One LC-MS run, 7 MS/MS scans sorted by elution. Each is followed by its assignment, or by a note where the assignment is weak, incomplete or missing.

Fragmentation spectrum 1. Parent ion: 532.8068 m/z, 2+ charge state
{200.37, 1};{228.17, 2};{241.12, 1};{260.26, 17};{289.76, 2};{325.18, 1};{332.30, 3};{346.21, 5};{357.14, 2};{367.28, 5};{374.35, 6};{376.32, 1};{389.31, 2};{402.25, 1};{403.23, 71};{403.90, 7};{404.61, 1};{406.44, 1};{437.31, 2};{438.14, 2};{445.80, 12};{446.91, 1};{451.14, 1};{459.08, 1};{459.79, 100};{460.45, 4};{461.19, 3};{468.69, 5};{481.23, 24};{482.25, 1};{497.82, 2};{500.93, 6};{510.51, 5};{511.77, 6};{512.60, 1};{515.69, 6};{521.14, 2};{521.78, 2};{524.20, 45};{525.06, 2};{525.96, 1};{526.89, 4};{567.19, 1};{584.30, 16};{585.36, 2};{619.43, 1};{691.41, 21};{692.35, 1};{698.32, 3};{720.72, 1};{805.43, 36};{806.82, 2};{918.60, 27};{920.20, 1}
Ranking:
  [TMT6plex]-HNPLNIQ [confident, 98%]
Assignments:
ion	m/z
y2	260.26
y3	374.35
y5	584.30
y6	698.32
b1	367.28
b2	481.23
b4	691.41
b5	805.43
b5^2+	403.23
b6	918.60
b6^2+	459.79
precursor-H2O^2+	524.20
b2 isotope	482.25
y5 isotope	585.36
b4 isotope	692.35

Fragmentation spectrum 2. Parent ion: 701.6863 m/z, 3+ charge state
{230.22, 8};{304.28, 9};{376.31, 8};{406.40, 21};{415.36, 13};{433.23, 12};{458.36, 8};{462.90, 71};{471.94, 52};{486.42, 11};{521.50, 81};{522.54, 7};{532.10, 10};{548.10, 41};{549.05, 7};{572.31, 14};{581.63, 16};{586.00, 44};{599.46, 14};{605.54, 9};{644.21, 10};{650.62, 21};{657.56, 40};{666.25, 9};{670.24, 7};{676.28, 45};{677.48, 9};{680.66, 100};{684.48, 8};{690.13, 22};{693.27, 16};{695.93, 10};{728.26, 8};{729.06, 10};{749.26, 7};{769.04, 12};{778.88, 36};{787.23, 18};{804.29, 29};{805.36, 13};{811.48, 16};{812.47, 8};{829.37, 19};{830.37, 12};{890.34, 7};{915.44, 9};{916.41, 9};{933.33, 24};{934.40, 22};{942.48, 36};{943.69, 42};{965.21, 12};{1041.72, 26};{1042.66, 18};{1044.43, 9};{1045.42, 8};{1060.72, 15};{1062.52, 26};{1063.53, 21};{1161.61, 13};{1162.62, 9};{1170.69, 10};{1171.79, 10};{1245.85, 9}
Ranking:
  [TMT6plex]-QQIETIVEEQQDEER [confident, 99%]
Assignments:
ion	m/z
y3	433.23
y4	548.10
y5	676.28
y6	804.29
y7	933.33
y8	1062.52
y8^2+	532.10
y9^2+	581.63
b3	599.46
b4	728.26
b5	829.37
b6	942.48
b6^2+	471.94
b7^2+	521.50
b8	1170.69
b8^2+	586.00
b9^2+	650.62
b11^2+	778.88
b14^2+	965.21
y6-NH3	787.23
y9-H2O^2+	572.31
b5-H2O	811.48
precursor-H2O^3+	695.93
y4 isotope	549.05
y5 isotope	677.48
y6 isotope	805.36
b5 isotope	830.37
y8 isotope	1063.53

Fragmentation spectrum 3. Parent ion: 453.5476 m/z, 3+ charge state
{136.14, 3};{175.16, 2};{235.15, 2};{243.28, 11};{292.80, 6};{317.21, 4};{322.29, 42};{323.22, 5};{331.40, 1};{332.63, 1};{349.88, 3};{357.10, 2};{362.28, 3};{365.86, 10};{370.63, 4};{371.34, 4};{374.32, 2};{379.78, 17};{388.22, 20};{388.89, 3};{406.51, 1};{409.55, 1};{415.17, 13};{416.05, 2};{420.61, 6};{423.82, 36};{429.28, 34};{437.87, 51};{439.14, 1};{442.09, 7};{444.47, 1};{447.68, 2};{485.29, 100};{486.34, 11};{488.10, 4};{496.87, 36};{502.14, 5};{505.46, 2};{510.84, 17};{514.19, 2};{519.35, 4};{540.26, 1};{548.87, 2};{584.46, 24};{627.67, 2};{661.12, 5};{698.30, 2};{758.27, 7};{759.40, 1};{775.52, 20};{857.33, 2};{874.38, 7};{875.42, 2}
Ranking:
  DFHNFNVYFR [confident, 99%]
Assignments:
ion	m/z
y1	175.16
y2	322.29
y3	485.29
y3^2+	243.28
y4	584.46
y4^2+	292.80
y5	698.30
y5^2+	349.88
b6	775.52
b6^2+	388.22
b7	874.38
b7^2+	437.87
b8^2+	519.35
y9^3+ or y6-NH3^2+	415.17
imm(Y)	136.14
y3 isotope	486.34
b7 isotope	875.42

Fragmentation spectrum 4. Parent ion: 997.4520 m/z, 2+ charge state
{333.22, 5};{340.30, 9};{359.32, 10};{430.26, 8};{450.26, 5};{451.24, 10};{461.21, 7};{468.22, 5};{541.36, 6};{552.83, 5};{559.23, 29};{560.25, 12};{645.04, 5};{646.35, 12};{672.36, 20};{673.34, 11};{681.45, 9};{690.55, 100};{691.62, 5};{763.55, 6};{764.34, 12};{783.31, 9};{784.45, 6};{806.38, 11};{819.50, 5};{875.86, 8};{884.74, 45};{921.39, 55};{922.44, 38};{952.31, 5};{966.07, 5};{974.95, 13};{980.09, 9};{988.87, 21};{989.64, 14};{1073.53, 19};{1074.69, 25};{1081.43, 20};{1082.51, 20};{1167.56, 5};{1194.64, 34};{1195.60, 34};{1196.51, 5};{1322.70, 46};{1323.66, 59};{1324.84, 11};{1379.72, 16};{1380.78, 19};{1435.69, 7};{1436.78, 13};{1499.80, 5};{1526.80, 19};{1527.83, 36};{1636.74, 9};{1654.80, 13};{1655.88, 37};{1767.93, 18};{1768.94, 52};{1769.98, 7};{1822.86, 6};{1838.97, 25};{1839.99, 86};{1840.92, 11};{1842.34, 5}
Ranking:
  [TMT6plex]-EAESC[Carbamidomethyl]DC[Carbamidomethyl]LQGFQIAH [confident, 99%]
Assignments:
ion	m/z
y3	340.30
y6	672.36
y9	1073.53
y12	1435.69
b1	359.32
b2	430.26
b4	646.35
b5	806.38
b6	921.39
b7	1081.43
b8	1194.64
b9	1322.70
b10	1379.72
b11	1526.80
b12	1654.80
b13	1767.93
b14	1838.97
y4-H2O	450.26
b3-H2O	541.36
b12-H2O	1636.74
precursor-H2O^2+	988.87
y6 isotope	673.34
b6 isotope	922.44

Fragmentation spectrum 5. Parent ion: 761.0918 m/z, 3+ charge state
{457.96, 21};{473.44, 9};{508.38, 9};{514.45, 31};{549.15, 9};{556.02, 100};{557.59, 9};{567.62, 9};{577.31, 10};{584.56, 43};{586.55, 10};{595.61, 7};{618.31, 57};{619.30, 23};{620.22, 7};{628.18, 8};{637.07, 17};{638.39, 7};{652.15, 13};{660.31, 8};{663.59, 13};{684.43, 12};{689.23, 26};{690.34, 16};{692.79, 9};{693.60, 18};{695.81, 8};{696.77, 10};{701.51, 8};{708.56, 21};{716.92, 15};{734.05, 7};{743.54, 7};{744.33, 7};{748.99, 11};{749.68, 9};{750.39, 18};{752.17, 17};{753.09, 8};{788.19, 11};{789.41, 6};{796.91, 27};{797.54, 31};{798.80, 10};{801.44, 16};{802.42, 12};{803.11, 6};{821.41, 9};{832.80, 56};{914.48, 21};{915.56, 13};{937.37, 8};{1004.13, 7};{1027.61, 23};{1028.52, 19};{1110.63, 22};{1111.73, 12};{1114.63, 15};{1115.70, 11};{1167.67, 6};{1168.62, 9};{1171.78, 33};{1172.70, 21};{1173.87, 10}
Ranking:
  [TMT6plex]-FMPPVLISGPPQVAPSGTTR [fairly confident, 90%]
Assignments:
ion	m/z
y6	618.31
y7	689.23
y11	1110.63
y11^2+	556.02
y12	1167.67
y12^2+	584.56
b2	508.38
b5	801.44
b6	914.48
b7	1027.61
b7^2+	514.45
b8	1114.63
b9	1171.78
b13^2+	796.91
b14^2+	832.80
a3	577.31
y14^2+ or b4-H2O	684.43
y6 isotope	619.30
y7 isotope	690.34
b6 isotope	915.56
b7 isotope	1028.52
y11 isotope	1111.73
b8 isotope	1115.70
b9 isotope	1172.70

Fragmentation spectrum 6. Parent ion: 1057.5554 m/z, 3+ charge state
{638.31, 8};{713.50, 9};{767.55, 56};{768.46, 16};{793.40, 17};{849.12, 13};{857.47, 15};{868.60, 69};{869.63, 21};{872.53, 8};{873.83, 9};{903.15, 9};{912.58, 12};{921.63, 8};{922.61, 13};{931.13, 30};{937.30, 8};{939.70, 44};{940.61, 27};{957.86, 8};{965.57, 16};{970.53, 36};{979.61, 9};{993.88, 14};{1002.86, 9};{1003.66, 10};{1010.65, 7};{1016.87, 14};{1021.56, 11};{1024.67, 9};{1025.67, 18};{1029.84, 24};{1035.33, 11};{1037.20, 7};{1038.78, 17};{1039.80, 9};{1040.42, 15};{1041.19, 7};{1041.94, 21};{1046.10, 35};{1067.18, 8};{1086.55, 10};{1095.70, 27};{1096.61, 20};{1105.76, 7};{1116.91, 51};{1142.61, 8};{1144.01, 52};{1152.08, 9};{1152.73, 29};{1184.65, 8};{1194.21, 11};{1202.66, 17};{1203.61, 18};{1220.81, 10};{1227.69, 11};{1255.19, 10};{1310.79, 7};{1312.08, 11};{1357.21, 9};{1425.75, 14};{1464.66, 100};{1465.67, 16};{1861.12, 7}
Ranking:
  [TMT6plex]-AIN[Deamidated]NLTDGNPANC[Carbamidomethyl]GAFGSAGVATPLVGLLR [doubtful, 25%]
  [TMT6plex]-AINN[Deamidated]LTDGNPANC[Carbamidomethyl]GAFGSAGVATPLVGLLR [doubtful, 25%]
  [TMT6plex]-AINNLTDGN[Deamidated]PANC[Carbamidomethyl]GAFGSAGVATPLVGLLR [doubtful, 20%]
  [TMT6plex]-AINNLTDGNPAN[Deamidated]C[Carbamidomethyl]GAFGSAGVATPLVGLLR [doubtful, 10%]
Assignments, taking the likeliest candidate:
ion	m/z
y7	767.55
y8	868.60
y9	939.70
y10	1038.78
y11	1095.70
y14	1310.79
y18^2+	873.83
b12	1425.75
b16	1861.12
b20^2+	1067.18
b21^2+	1116.91
b22^2+	1152.08
b23^2+	1202.66
b26^2+	1357.21
y17^2+ or b13^2+	793.40
b15^2+ or b6	857.47
y9-H2O or y19-H2O^2+	921.63
y7 isotope	768.46
y8 isotope	869.63
y9 isotope	940.61
y10 isotope	1039.80
y11 isotope	1096.61

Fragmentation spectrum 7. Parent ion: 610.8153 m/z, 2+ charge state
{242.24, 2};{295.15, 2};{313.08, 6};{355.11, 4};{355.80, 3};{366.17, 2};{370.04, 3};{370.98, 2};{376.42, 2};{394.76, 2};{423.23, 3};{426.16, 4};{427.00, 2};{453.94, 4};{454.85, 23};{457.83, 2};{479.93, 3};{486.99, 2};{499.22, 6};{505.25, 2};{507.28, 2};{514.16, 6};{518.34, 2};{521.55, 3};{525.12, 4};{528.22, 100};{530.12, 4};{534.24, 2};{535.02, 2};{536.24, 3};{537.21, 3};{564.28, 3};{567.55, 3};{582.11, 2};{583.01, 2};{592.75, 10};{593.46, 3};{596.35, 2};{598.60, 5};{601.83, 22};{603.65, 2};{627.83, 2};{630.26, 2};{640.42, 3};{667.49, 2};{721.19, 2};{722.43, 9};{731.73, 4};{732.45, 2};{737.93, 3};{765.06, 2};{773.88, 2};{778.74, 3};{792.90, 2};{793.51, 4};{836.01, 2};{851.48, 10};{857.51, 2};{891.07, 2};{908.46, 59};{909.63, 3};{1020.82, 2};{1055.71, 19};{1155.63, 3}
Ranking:
  [TMT6plex]-VMYVEGFF [confident, 99%]
Assignments:
ion	m/z
y2	313.08
y3	370.04
y4	499.22
b4	722.43
b5	851.48
b6	908.46
b7	1055.71
y2-H2O	295.15
precursor-H2O^2+	601.83
b6 isotope	909.63

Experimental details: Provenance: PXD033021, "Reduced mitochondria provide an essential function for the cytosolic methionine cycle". Taxonomy: Paratrimastix pyriformis. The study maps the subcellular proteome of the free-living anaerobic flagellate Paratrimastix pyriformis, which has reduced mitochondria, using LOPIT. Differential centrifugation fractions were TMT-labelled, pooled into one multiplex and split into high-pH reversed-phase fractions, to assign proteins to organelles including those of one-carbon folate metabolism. Experimental condition: material: cells; tmt channels: differential centrifugation subcellular fractions (LOPIT). Cleaved with trypsin. The mass spectrometer used was Orbitrap Fusion, with CID as the fragmentation method. Fragments were measured at unit resolution, so match them within 0.5 m/z.